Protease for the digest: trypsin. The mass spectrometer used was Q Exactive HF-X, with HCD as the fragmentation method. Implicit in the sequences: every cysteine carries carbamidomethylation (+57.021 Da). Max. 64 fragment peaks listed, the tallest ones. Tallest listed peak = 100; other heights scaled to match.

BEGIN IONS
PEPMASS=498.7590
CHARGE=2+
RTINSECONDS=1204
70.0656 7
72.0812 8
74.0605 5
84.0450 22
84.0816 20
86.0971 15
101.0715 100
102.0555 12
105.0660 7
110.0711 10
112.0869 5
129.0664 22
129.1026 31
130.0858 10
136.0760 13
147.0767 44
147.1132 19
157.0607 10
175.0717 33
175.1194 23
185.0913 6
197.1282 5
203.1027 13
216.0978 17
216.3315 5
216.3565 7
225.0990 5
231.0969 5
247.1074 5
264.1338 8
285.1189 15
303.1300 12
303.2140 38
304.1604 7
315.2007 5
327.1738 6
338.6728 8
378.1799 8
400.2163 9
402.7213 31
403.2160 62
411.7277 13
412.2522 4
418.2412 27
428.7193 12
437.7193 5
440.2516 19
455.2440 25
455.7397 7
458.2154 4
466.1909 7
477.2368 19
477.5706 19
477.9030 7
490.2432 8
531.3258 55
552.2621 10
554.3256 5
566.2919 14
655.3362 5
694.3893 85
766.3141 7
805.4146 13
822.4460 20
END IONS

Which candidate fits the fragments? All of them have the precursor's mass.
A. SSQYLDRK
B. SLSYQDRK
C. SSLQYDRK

Answer: A
Totals of matched b and y ions: 11 for A, 4 for B and 7 for C.

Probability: 0.99
Interpreted peaks: {"147.1132": "y1", "303.2140": "y2", "418.2412": "y3", "531.3258": "y4", "694.3893": "y5", "822.4460": "y6", "411.7277": "y6(2+)", "455.2440": "y7(2+)", "175.0717": "b2", "303.1300": "b3", "466.1909": "b4", "129.1026": "y1-H2O", "130.0858": "y1-NH3", "805.4146": "y6-NH3", "402.7213": "y6-H2O(2+)", "403.2160": "y6-NH3(2+)", "157.0607": "b2-H2O", "285.1189": "b3-H2O", "147.0767": "a2", "490.2432": "p-NH3(2+)", "216.0978": "int(SQ)", "84.0450": "immonium Q-NH3", "84.0816": "immonium K-NH3", "86.0971": "immonium L/I", "101.0715": "immonium Q", "112.0869": "immonium R-NH3", "136.0760": "immonium Y"}